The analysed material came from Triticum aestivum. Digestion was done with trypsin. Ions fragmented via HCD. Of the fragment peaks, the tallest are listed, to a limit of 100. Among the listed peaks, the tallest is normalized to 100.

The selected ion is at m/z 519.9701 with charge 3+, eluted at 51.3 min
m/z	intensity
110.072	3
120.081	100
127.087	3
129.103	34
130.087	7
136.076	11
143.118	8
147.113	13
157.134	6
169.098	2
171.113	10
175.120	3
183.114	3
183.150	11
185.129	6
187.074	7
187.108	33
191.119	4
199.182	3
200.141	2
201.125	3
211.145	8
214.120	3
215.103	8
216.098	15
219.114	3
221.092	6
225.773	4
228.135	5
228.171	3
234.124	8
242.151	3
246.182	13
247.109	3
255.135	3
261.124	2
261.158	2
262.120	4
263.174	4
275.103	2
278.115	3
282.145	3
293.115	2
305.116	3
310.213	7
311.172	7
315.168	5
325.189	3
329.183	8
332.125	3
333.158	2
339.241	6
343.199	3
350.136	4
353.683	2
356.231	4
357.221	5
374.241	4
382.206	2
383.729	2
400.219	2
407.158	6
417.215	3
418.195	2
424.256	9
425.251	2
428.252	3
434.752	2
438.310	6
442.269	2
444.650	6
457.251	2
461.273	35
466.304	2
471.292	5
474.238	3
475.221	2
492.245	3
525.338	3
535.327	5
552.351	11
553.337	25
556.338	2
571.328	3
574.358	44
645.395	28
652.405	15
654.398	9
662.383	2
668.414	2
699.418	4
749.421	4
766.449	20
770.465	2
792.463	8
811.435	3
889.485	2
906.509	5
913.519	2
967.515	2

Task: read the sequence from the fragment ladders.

The precursor at m/z 519.9701, charge 3+, has a neutral mass of 1556.888 Da.

From a start of water plus a proton (19.018), the y ions read from the C-terminal end:
y1 147.113: +128.095 = K
y2 246.182: +99.069 = V
y3 374.241: +128.059 = Q
y4 461.273: +87.032 = S
y5 574.358: +113.085 = L/I
y6 645.395: +71.037 = A
y7 792.463: +147.068 = F
y8 906.509: +114.046 = N
Going from the last y ion to the whole peptide (MH+): 651.39 = unidentified residues

b ladder, read from the N-terminal end, beginning with a proton (1.007):
b2 215.103: +214.096 = a gap that could be D + V
b3 343.199: +128.096 = K
b5 553.337: +210.138 = a gap that could be L/I + P
b6 652.405: +99.068 = V
b7 766.449: +114.044 = N
b8 913.519: +147.070 = F

From these steps alone: (214.096 Da)K(210.138 Da)VNFALSQVK. Read L as L or I.

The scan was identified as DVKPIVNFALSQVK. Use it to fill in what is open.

The gap of 214.096 is DV, calculated 214.095.
The gap of 210.138 is PI, calculated 210.137.
Peptide mass: 1556.893 Da (calculated).

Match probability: 99%
Fragment annotation: 147.113 y1, 246.182 y2, 374.241 y3, 461.273 y4, 574.358 y5, 645.395 y6, 792.463 y7, 906.509 y8, 215.103 b2, 343.199 b3, 553.337 b5, 652.405 b6, 766.449 b7, 383.729 b7++, 913.519 b8, 129.103 y1-H2O, 130.087 y1-NH3, 228.171 y2-H2O, 356.231 y3-H2O, 889.485 y8-NH3, 325.189 b3-H2O, 535.327 b5-H2O, 749.421 b7-NH3, 187.108 a2, 525.338 a5, 157.134 int. AL-CO, 183.114 int. LS-H2O, 183.150 int. PI-CO, 185.129 int. AL, 191.119 int. FA-CO, 200.141 int. QV-CO, 201.125 int. LS, 211.145 int. PI, 214.120 int. VN, 216.098 int. SQ, 219.114 int. FA, 228.135 int. QV, 234.124 int. NF-CO, 262.120 int. NF, 310.213 int. PIV, 311.172 int. LSQ-H2O, 315.168 int. SQV, 329.183 int. LSQ, 333.158 int. NFA, 339.241 int. KPI, 400.219 int. ALSQ, 424.256 int. PIVN, 428.252 int. LSQV, 438.310 int. VKPI, 571.328 int. PIVNF, 120.081 immonium F